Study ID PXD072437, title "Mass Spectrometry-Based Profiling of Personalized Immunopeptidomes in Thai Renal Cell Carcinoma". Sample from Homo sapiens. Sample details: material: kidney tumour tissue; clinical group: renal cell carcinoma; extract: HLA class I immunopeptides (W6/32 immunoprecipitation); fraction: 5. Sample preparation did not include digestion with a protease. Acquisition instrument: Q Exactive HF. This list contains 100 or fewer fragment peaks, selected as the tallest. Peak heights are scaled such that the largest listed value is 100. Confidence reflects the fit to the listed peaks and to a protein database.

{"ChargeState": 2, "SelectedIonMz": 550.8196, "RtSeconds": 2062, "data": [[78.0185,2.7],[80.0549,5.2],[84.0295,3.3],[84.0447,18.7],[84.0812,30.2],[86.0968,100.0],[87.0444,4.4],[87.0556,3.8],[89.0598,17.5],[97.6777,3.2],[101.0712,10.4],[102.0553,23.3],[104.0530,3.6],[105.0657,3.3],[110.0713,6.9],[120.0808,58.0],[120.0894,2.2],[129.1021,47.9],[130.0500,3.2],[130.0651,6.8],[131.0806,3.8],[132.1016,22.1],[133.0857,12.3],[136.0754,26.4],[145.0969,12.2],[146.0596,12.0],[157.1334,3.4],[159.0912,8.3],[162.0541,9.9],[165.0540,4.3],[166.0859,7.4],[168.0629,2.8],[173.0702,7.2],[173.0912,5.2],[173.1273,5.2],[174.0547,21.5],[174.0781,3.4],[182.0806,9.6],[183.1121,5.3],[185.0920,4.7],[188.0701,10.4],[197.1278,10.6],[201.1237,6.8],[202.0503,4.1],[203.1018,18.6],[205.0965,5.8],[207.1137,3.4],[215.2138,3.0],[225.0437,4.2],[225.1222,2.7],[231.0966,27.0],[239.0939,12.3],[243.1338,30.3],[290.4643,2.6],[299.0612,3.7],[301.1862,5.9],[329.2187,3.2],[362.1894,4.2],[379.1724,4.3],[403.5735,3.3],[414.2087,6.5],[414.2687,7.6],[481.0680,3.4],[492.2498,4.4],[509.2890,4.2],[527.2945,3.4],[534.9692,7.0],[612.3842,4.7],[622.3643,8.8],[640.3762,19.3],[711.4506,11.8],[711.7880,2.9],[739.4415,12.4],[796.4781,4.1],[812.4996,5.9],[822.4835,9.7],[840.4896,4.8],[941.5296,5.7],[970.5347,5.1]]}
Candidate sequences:
  EQRLLVTEL: 0.99
Elemental formula: C48H85N13O16
Intensity explained: 36%
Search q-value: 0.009
Organism: Homo sapiens
Observed mass: 1099.625 Da
Assigned peaks:
mz,ion
132.1016,y1
362.1894,y3
414.2087,b3
527.2945,b4
640.3762,b5
739.4415,b6
840.4896,b7
243.1338,y2-H2O
509.2890,b4-H2O
622.3643,b5-H2O
822.4835,b7-H2O
102.0553,a1
612.3842,a5
711.4506,a6
812.4996,a7
84.0447,immonium E-H2O
86.0968,immonium L/I
101.0712,immonium Q